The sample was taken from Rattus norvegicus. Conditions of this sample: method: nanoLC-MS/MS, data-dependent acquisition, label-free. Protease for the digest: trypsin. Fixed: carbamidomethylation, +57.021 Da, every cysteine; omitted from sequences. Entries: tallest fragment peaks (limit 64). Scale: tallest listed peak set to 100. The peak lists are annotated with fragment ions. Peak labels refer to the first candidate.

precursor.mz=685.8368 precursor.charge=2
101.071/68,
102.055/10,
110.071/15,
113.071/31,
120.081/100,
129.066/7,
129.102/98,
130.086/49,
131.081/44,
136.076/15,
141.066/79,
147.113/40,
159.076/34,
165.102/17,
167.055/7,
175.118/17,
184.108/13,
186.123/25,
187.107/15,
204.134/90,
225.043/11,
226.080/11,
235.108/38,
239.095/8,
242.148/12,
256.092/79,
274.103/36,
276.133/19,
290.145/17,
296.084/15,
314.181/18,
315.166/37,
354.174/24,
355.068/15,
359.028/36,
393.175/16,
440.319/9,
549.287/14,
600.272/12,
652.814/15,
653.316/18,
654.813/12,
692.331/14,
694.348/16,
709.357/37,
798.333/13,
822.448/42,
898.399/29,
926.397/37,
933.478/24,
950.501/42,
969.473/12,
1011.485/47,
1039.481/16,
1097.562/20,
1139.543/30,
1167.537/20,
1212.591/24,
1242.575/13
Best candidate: not identified
Precursor neutral mass: 1369.659 Da